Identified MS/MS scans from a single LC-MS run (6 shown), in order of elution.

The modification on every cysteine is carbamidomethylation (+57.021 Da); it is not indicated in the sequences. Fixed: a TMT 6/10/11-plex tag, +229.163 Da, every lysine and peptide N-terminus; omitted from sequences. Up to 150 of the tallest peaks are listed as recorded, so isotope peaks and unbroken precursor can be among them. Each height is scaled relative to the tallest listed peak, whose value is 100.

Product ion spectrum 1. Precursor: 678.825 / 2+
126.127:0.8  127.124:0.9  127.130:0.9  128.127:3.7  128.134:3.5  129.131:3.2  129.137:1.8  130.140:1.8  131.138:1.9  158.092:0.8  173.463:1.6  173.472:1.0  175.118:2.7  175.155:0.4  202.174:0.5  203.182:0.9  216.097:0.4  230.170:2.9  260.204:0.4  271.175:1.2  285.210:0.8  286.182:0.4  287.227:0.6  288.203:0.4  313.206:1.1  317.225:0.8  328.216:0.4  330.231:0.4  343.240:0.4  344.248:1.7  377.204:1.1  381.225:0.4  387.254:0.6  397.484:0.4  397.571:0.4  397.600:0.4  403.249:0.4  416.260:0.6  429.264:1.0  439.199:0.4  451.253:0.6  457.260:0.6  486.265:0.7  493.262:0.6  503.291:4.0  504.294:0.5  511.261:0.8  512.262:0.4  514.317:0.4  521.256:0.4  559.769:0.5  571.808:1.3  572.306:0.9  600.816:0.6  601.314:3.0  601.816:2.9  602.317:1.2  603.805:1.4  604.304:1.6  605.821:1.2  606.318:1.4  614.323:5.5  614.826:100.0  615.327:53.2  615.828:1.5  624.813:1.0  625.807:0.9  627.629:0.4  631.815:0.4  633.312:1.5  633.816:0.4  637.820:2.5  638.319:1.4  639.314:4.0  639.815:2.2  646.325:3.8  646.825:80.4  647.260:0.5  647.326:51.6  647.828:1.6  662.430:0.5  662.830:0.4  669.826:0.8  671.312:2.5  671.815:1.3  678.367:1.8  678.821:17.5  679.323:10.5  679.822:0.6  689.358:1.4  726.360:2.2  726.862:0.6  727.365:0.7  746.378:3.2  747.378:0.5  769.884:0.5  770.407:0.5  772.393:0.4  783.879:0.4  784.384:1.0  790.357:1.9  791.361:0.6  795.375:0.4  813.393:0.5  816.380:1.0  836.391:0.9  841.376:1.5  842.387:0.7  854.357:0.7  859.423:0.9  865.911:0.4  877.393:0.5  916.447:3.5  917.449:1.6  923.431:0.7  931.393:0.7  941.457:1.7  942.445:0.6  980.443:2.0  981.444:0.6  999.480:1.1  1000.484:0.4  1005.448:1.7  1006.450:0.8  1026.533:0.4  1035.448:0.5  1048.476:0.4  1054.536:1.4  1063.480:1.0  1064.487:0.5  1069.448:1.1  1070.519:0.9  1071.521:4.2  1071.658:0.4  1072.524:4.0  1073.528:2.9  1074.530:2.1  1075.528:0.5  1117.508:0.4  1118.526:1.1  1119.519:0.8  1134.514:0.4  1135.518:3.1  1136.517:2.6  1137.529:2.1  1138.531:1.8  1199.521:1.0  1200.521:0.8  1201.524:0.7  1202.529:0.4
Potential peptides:
1. M(ox)GSM(ox)GESQIR [0.90]
From protein: Deacetylase-like protein (CTHT_0019820, G0S364) | Location: 112-121
Peak annotations:
126.13 tag reporter
127.12 tag reporter
127.13 tag reporter
128.13 tag reporter
128.13 tag reporter
129.13 tag reporter
129.14 tag reporter
130.14 tag reporter
131.14 tag reporter
158.09 y1-NH3
175.12 y1
230.17 whole tag
271.18 y2-NH3
288.20 y2
377.20 b1
416.26 y3
457.26 b3-CH4SO
486.27 y4-NH3
493.26 a3
503.29 y4
504.29 y4 M+1
521.26 b3
614.32 y5-H2O
646.83 parent-CH4SO++
647.33 parent-CH4SO++ M+1
647.83 parent-CH4SO++ M+2
678.82 parent++
679.32 parent++ M+1
679.82 parent++ M+2
689.36 y6
772.39 y7-CH4SO
790.36 b6-CH4SO
791.36 b6-CH4SO M+1
836.39 y7
854.36 b6
859.42 y8-CH4SO
877.39 b7-CH4SO
916.45 y9-CH4SO
917.45 y9-CH4SO M+1
923.43 y8
980.44 y9
981.44 y9 M+1
1005.45 b8-CH4SO
1006.45 b8-CH4SO M+1
1069.45 b8
1118.53 b9-CH4SO
1119.52 b9-CH4SO M+1

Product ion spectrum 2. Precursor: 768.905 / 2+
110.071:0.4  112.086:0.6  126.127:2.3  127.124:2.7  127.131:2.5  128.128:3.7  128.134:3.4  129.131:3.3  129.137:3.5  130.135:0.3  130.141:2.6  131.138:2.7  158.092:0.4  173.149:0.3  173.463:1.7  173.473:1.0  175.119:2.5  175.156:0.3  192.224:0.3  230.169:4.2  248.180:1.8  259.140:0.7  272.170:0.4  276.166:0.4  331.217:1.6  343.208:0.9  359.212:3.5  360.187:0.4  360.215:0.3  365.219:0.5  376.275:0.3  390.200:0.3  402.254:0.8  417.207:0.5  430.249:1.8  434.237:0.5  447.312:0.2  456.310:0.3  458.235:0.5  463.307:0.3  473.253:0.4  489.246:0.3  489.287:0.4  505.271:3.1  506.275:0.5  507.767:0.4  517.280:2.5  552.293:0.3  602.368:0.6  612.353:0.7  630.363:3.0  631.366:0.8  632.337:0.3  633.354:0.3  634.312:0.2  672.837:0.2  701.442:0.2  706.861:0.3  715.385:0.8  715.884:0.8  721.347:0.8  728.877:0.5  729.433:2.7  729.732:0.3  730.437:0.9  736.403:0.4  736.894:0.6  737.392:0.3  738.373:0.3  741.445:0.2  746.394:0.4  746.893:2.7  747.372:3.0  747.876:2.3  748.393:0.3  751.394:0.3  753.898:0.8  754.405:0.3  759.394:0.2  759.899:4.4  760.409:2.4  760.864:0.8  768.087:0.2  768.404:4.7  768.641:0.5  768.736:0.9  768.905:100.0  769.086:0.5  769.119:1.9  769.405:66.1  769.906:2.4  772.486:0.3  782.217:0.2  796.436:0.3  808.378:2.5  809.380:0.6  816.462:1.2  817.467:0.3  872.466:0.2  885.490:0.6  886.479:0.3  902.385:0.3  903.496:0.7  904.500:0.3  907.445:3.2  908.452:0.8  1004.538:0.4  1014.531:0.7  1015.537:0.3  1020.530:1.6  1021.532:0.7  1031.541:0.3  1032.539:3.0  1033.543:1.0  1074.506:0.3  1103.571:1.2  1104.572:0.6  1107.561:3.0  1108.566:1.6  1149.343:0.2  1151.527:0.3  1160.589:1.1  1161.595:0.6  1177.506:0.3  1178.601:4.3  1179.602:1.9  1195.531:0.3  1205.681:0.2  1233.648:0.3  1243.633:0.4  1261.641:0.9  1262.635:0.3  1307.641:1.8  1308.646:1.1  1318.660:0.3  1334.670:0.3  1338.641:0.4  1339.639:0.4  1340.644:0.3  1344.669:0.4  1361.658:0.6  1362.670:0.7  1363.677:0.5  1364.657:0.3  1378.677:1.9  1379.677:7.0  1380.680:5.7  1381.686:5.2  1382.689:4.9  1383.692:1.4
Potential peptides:
1. EASIVSSEAGTTR [0.99]
From protein: Mitochondrial GTPase mss1-like protein (CTHT_0061680, G0SFD7) | Location: 227-239
Peak annotations:
112.09 imm. R-NH3
126.13 tag reporter
127.12 tag reporter
127.13 tag reporter
128.13 tag reporter
128.13 tag reporter
129.13 tag reporter
129.14 tag reporter
130.14 tag reporter
130.14 tag reporter
131.14 tag reporter
158.09 y1-NH3
175.12 y1
230.17 whole tag
259.14 y2-NH3
276.17 y2
331.22 a1
359.21 b1
360.19 y3-NH3
360.22 b1 M+1
402.25 a2
417.21 y4-NH3
430.25 b2
434.24 y4
489.29 a3
505.27 y5
506.28 y5 M+1
517.28 b3
602.37 a4
612.35 b4-H2O
630.36 b4
631.37 b4 M+1
634.31 y6
701.44 a5
721.35 y7
729.43 b5
730.44 b5 M+1
759.90 parent-H2O++
768.91 parent++
769.41 parent++ M+1
769.91 parent++ M+2
808.38 y8
809.38 y8 M+1
816.46 b6
817.47 b6 M+1
885.49 b7-H2O
903.50 b7
904.50 b7 M+1
907.45 y9
908.45 y9 M+1
1004.54 a8
1014.53 b8-H2O
1015.54 b8-H2O M+1
1020.53 y10
1021.53 y10 M+1
1032.54 b8
1033.54 b8 M+1
1103.57 b9
1104.57 b9 M+1
1107.56 y11
1108.57 y11 M+1
1160.59 b10
1161.60 b10 M+1
1178.60 y12
1179.60 y12 M+1
1233.65 a11
1243.63 b11-H2O
1261.64 b11
1262.64 b11 M+1
1344.67 b12-H2O

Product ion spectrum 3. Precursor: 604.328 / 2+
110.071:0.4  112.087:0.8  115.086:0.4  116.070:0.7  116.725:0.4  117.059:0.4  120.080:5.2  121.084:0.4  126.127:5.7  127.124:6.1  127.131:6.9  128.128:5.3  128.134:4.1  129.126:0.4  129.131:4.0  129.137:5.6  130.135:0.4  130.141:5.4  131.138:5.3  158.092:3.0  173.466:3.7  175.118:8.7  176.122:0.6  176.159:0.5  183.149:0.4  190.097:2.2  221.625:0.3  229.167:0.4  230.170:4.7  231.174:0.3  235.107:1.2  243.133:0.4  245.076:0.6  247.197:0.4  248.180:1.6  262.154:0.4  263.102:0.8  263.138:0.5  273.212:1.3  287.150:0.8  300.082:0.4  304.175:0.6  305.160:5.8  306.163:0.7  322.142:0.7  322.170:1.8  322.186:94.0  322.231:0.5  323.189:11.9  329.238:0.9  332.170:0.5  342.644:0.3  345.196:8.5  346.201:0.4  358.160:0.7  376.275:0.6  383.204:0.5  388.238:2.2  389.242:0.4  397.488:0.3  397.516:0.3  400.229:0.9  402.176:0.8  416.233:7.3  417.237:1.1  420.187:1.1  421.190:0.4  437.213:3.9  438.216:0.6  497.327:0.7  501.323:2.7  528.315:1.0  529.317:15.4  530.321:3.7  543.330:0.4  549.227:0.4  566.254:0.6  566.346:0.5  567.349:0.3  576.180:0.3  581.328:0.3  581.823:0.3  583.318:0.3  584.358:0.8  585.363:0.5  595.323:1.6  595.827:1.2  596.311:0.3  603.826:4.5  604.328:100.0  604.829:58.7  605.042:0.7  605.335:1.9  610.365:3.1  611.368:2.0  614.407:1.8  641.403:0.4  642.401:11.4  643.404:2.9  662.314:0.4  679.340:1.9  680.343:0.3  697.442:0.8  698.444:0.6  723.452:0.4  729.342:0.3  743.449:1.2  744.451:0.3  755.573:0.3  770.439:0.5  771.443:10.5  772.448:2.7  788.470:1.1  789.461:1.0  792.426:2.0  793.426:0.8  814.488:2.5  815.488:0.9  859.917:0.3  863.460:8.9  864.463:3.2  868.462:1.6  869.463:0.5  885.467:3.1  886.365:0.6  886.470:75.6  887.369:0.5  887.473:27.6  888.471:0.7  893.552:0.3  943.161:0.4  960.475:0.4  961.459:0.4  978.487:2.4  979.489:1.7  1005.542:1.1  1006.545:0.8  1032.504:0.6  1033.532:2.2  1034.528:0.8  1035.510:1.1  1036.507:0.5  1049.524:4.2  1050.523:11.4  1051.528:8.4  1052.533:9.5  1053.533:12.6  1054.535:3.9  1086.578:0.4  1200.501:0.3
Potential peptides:
1. DALLEDFR [0.99]
From protein: RNA helicase (CTHT_0052410, G0SDN5) | Location: 452-459
Peak annotations:
112.09 imm. R-NH3
120.08 imm. F
121.08 imm. F M+1
126.13 tag reporter
127.12 tag reporter
127.13 tag reporter
128.13 tag reporter
128.13 tag reporter
129.13 tag reporter
129.13 tag reporter
129.14 tag reporter
130.14 tag reporter
130.14 tag reporter
131.14 tag reporter
158.09 y1-NH3
175.12 y1
176.12 y1 M+1
230.17 whole tag
231.17 whole tag M+1
235.11 int. DF-CO
243.13 int. LE
245.08 int. ED
263.10 int. DF
304.18 y2-H2O
305.16 y2-NH3
306.16 y2-NH3 M+1
322.19 y2
323.19 y2 M+1
345.20 b1
346.20 b1 M+1
358.16 int. LED
388.24 a2
389.24 a2 M+1
416.23 b2
417.24 b2 M+1
420.19 y3-NH3
421.19 y3-NH3 M+1
437.21 y3
438.22 y3 M+1
501.32 a3
529.32 b3
530.32 b3 M+1
549.23 y4-NH3
566.25 y4
595.32 parent-H2O++
595.83 parent-H2O++ M+1
604.33 parent++
604.83 parent++ M+1
605.34 parent++ M+2
614.41 a4
642.40 b4
643.40 b4 M+1
662.31 y5-NH3
679.34 y5
680.34 y5 M+1
743.45 a5
744.45 a5 M+1
771.44 b5
772.45 b5 M+1
792.43 y6
793.43 y6 M+1
863.46 y7
864.46 y7 M+1
868.46 b6-H2O
869.46 b6-H2O M+1
886.47 b6
887.47 b6 M+1
888.47 b6 M+2
1005.54 a7
1006.55 a7 M+1
1033.53 b7
1034.53 b7 M+1

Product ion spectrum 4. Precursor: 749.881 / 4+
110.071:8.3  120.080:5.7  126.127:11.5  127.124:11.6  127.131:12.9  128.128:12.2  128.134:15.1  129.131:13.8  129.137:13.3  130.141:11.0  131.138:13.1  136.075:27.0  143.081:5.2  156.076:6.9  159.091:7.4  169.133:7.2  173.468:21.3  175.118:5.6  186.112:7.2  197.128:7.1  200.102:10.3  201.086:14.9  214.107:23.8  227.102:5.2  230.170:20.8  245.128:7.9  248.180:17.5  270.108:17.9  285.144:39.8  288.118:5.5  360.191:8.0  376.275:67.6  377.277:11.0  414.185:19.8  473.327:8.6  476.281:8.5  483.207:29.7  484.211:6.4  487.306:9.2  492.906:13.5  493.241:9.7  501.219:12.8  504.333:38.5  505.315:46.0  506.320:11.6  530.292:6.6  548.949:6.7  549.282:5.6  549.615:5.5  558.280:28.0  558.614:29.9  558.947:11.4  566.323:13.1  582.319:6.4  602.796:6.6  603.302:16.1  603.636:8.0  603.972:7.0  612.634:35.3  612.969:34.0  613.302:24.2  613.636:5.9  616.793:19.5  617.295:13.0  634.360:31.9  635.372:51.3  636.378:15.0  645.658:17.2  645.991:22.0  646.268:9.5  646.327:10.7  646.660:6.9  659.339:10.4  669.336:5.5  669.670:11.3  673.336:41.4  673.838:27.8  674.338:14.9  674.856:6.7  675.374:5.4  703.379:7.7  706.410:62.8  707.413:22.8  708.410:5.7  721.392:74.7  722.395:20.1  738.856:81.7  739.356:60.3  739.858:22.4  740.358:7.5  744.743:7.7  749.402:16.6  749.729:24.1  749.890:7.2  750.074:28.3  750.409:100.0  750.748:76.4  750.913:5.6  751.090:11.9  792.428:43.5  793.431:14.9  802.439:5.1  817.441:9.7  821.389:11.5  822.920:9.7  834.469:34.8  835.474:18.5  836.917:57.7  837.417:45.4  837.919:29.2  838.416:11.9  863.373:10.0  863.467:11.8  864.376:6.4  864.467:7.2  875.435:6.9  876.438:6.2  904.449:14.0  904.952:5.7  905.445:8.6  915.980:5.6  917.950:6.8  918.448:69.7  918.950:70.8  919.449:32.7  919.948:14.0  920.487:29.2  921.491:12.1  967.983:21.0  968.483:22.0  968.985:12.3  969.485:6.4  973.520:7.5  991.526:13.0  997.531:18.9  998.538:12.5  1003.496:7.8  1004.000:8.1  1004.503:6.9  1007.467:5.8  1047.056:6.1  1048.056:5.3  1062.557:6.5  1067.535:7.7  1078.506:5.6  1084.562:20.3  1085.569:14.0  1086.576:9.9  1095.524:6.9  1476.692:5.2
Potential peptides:
1. QAHPWMDHLMPVYVAAGAASEEK [0.99]
From protein: Putative ferrous iron binding protein (CTHT_0012380, G0S153) | Location: 303-325
Peak annotations:
110.07 imm. H
126.13 tag reporter
127.12 tag reporter
127.13 tag reporter
128.13 tag reporter
128.13 tag reporter
129.13 tag reporter
129.14 tag reporter
130.14 tag reporter
131.14 tag reporter
136.08 imm. Y
143.08 int. AA
159.09 imm. W
169.13 int. PV-CO
197.13 int. PV
200.10 int. AAG
230.17 whole tag
270.11 int. ASE-H2O
288.12 int. ASE
360.19 int. PVY
376.28 y1
377.28 y1 M+1
487.31 y2-H2O
492.91 b10+++
493.24 b10+++ M+1
505.32 y2
506.32 y2 M+1
530.29 int. PVYVA
558.28 b12+++
558.61 b12+++ M+1
558.95 b12+++ M+2
566.32 b3
612.63 b13+++
612.97 b13+++ M+1
613.30 b13+++ M+2
613.64 b13+++ M+3
616.79 b8++
617.30 b8++ M+1
634.36 y3
645.66 b14+++
645.99 b14+++ M+1
646.33 b14+++ M+2
646.66 b14+++ M+3
669.34 b15+++
669.67 b15+++ M+1
673.34 b9++
673.84 b9++ M+1
674.34 b9++ M+2
703.38 y4-H2O
721.39 y4
722.40 y4 M+1
738.86 b10++
739.36 b10++ M+1
739.86 b10++ M+2
740.36 b10++ M+3
792.43 y5
793.43 y5 M+1
836.92 b12++
837.42 b12++ M+1
837.92 b12++ M+2
838.42 b12++ M+3
863.47 y6
864.47 y6 M+1
918.45 b13++
918.95 b13++ M+1
919.45 b13++ M+2
919.95 b13++ M+3
920.49 y7
921.49 y7 M+1
967.98 b14++
968.48 b14++ M+1
968.99 b14++ M+2
969.49 b14++ M+3
973.52 y8-H2O
991.53 y8
1003.50 b15++
1004.00 b15++ M+1
1004.50 b15++ M+2
1062.56 y9
1067.54 b17++
1095.52 b7
1476.69 b10

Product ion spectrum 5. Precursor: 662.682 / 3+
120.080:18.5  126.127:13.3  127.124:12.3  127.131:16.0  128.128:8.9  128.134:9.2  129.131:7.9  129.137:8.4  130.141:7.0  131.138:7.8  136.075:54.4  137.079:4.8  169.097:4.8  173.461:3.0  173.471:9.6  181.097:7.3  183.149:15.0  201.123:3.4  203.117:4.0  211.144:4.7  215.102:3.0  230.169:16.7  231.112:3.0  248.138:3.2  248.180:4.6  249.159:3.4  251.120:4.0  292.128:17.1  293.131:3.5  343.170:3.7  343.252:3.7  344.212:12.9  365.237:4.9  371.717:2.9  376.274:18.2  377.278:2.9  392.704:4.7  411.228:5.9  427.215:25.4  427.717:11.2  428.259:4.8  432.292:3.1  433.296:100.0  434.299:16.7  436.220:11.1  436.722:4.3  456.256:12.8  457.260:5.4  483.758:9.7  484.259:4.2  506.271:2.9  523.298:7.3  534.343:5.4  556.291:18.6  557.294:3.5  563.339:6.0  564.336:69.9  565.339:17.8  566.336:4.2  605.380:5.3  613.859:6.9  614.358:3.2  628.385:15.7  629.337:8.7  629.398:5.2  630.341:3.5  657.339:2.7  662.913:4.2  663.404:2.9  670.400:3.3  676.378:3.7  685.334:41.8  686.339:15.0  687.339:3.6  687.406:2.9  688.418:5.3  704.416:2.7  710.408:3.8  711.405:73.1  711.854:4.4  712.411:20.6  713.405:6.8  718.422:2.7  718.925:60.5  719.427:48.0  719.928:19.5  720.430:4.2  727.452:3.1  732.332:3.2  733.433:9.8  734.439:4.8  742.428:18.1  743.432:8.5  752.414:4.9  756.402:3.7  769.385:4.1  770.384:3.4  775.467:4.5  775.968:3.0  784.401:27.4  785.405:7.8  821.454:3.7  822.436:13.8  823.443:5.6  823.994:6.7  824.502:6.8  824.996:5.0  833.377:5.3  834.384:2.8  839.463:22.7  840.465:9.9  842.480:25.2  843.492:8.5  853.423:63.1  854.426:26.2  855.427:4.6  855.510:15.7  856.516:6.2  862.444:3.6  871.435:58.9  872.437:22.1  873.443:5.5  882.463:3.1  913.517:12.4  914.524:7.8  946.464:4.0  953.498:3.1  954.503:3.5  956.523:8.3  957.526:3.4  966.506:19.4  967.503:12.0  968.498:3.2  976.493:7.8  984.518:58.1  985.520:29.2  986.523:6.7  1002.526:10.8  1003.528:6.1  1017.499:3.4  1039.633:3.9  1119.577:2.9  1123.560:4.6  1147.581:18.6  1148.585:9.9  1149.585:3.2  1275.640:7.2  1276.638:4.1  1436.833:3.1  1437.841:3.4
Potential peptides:
1. NPDEVSLYQFMGK [0.99]
From protein: methionine--tRNA ligase (CTHT_0026690, G0S6M0) | Location: 321-333
Peak annotations:
120.08 imm. F
126.13 tag reporter
127.12 tag reporter
127.13 tag reporter
128.13 tag reporter
128.13 tag reporter
129.13 tag reporter
129.14 tag reporter
130.14 tag reporter
131.14 tag reporter
136.08 imm. Y
137.08 imm. Y M+1
201.12 int. SL
230.17 whole tag
292.13 int. YQ
293.13 int. YQ M+1
344.21 b1
376.27 y1
377.28 y1 M+1
433.30 y2
434.30 y2 M+1
556.29 b3
557.29 b3 M+1
564.34 y3
565.34 y3 M+1
657.34 a4
685.33 b4
686.34 b4 M+1
687.34 b4 M+2
711.41 y4
712.41 y4 M+1
756.40 a5
784.40 b5
785.41 b5 M+1
822.44 y5-NH3
823.44 y5-NH3 M+1
839.46 y5
840.47 y5 M+1
853.42 b6-H2O
854.43 b6-H2O M+1
855.43 b6-H2O M+2
871.44 b6
872.44 b6 M+1
873.44 b6 M+2
956.52 a7
957.53 a7 M+1
966.51 b7-H2O
967.50 b7-H2O M+1
968.50 b7-H2O M+2
984.52 b7
985.52 b7 M+1
986.52 b7 M+2
1002.53 y6
1003.53 y6 M+1
1147.58 b8
1148.59 b8 M+1
1149.59 b8 M+2
1275.64 b9
1276.64 b9 M+1

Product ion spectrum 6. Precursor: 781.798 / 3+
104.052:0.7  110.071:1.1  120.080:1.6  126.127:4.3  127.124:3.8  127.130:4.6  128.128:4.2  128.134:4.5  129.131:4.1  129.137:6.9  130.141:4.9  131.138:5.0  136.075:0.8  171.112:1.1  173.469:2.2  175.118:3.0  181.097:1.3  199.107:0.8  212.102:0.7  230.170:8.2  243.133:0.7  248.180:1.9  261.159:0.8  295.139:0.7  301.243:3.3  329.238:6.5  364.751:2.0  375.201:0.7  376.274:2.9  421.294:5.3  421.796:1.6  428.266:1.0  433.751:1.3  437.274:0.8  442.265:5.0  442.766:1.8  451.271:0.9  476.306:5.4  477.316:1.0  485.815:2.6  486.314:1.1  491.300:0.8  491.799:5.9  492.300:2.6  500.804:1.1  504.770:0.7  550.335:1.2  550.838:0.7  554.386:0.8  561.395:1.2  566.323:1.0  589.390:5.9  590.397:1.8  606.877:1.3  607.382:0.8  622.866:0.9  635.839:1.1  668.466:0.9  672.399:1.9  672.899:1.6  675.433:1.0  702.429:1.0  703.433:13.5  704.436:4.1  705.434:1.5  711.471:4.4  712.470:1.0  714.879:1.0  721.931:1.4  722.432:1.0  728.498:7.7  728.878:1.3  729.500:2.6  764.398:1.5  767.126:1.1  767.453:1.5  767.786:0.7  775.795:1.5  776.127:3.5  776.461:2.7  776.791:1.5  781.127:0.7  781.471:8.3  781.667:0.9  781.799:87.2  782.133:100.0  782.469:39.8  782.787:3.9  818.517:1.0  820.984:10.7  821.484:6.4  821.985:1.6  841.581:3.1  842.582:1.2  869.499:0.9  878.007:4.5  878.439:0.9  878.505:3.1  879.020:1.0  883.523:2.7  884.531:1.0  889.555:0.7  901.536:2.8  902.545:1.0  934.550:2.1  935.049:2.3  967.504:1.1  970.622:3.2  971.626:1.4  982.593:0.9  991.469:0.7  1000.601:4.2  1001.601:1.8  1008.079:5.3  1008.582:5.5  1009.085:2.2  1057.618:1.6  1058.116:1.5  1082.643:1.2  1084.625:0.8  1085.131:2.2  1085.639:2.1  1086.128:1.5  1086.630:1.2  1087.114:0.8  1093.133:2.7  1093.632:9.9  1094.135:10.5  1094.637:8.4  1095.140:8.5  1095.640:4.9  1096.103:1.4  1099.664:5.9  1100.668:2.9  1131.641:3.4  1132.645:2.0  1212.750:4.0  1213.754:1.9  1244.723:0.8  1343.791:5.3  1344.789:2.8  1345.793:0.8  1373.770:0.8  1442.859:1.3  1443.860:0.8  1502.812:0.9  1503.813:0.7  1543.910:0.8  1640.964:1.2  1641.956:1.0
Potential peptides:
1. VFLNPTVMIEELPVKR [0.99]
From protein: UDP-glucose-glycoprotein glucosyltransferase-like protein (CTHT_0048990, G0SB58) | Location: 943-958
Peak annotations:
104.05 imm. M
120.08 imm. F
126.13 tag reporter
127.12 tag reporter
127.13 tag reporter
128.13 tag reporter
128.13 tag reporter
129.13 tag reporter
129.14 tag reporter
130.14 tag reporter
131.14 tag reporter
171.11 int. PT-CO
175.12 y1
181.10 int. PT-H2O
199.11 int. PT
212.10 int. NP
230.17 whole tag
243.13 int. IE
261.16 int. FL
301.24 a1
329.24 b1
364.75 y4++
375.20 int. FLN
421.29 y5++
421.80 y5++ M+1
476.31 b2
485.82 y6++
486.31 y6++ M+1
550.34 y7++
550.84 y7++ M+1
554.39 int. PVK
561.40 a3
589.39 b3
590.40 b3 M+1
606.88 y8++
607.38 y8++ M+1
672.40 y9++
672.90 y9++ M+1
675.43 a4
703.43 b4
704.44 b4 M+1
705.43 b4 M+2
711.47 y4-NH3
712.47 y4-NH3 M+1
721.93 y10++
722.43 y10++ M+1
728.50 y4
729.50 y4 M+1
775.80 parent-H2O+++
776.13 parent-NH3+++
776.46 parent-NH3+++ M+1
776.79 parent-NH3+++ M+2
781.80 parent+++
782.13 parent+++ M+1
782.47 parent+++ M+2
820.98 y12++
821.48 y12++ M+1
821.99 y12++ M+2
841.58 y5
842.58 y5 M+1
869.50 y13-NH3++
878.01 y13++
878.51 y13++ M+1
883.52 b6-H2O
884.53 b6-H2O M+1
901.54 b6
902.55 b6 M+1
934.55 y14++
935.05 y14++ M+1
970.62 y6
971.63 y6 M+1
982.59 b7-H2O
1000.60 b7
1001.60 b7 M+1
1008.08 y15++
1008.58 y15++ M+1
1009.09 y15++ M+2
1082.64 y7-NH3
1085.13 b15++
1085.64 b15++ M+1
1099.66 y7
1100.67 y7 M+1
1131.64 b8
1132.65 b8 M+1
1212.75 y8
1213.75 y8 M+1
1244.72 b9
1343.79 y9
1344.79 y9 M+1
1345.79 y9 M+2
1373.77 b10
1442.86 y10
1443.86 y10 M+1
1502.81 b11
1503.81 b11 M+1
1543.91 y11
1640.96 y12
1641.96 y12 M+1

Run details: The origin of the sample is Thermochaetoides thermophila. The peptides result from digestion with trypsin. The peptide ions were fragmented by HCD; the mass spectrometer was Q Exactive Plus.